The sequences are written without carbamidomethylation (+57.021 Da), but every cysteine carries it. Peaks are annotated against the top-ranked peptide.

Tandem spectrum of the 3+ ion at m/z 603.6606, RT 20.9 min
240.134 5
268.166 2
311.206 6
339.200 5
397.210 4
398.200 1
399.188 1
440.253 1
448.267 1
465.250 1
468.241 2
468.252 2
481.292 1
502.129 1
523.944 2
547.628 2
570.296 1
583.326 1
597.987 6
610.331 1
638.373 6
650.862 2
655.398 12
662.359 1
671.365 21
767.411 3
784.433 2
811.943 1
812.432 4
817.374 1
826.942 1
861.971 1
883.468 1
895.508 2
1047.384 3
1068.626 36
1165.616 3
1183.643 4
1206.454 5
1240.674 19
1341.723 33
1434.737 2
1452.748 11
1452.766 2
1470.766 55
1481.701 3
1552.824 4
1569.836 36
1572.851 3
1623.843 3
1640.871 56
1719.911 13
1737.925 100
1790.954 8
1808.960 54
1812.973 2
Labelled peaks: y5 = 655.398; y9 = 1068.626; y10 = 1183.643; y11 = 1240.674; y12 = 1341.723; y12^2 = 671.365; y13 = 1470.766; y14 = 1569.836; y15 = 1640.871; y15^3 = 547.628; y16 = 1737.925; b3 = 240.134; b4 = 339.200; b5 = 468.241; y5-NH3 = 638.373; y6-NH3 = 767.411; y7-NH3 = 895.508; y10-H2O^2 = 583.326; y12-H2O^2 = 662.359; y13-H2O = 1452.748; y15-NH3 = 1623.843; y15-NH3^2 = 812.432; y16-H2O = 1719.911; a4 = 311.206; a5 = 440.253; precursor-NH3^3 = 597.987; precursor = 1808.960; internal PAV = 268.166; internal PAVE = 397.210
Peptide call: APAVETGDGVKEPLNRR
Chance of being right: 99%
Modifications: none; Monoisotopic mass: 1807.9541 Da; Share of listed intensity explained: 90%; Cleavages seen: 9 of 16; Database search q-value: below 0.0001; Observed mass: 1807.960 Da

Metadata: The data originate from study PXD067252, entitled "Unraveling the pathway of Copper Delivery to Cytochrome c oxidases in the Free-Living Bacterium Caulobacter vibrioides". Taxonomy: Caulobacter vibrioides NA1000. Experimental condition: strain: NA1000; material: whole cells. The protease here was trypsin. The mass spectrometer was timsTOF Pro.